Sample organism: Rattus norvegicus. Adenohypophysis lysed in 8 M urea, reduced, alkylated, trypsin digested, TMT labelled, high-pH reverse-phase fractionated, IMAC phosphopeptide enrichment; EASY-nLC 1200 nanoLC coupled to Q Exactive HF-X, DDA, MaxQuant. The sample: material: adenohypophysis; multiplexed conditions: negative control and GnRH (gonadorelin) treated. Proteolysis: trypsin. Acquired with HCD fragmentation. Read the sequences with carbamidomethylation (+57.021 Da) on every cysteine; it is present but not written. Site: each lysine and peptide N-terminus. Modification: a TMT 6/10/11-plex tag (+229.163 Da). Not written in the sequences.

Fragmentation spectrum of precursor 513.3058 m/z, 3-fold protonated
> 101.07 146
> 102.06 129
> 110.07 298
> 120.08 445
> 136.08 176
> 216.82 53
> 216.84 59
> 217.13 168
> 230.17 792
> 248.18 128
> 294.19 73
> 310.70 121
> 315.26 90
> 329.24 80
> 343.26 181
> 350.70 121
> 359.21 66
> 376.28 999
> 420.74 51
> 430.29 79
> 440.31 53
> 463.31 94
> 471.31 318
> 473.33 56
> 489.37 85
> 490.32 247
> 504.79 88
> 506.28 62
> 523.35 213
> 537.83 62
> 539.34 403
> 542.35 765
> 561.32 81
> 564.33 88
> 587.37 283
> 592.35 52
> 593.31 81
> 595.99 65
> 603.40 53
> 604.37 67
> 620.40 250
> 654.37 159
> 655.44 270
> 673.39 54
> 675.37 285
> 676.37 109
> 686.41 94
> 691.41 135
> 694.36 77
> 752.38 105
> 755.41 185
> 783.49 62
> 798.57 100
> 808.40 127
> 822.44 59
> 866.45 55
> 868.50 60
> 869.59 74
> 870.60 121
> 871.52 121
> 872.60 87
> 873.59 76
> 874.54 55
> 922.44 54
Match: LQALQTDYK (prob. 99%)
Mods: only the fixed ones
Chemical formula: C64[13C]8H118N14[15N]2O20
Intensity explained: 42%
Bonds covered: 7 of 8
Source protein: FYVE and coiled-coil domain-containing protein 1 (Fyco1, D3Z9D2)
Protein positions: 617-625
Species: Rattus norvegicus
Neutral mass: 1536.896 Da
Order not fixed by the main ion series: L4-Q5
Peak assignments: y1+ at 376.28 | cleaved tag at 230.17 | b3+ at 542.35 | y2+ at 539.34 | b2+ at 471.31 | y4+ at 755.41 | b1+ at 343.26 | immonium Y at 136.08 | y3+ at 654.37 | immonium Q at 101.07 | a1+ at 315.26 | b5+ at 783.49 | y5-NH3+ at 866.45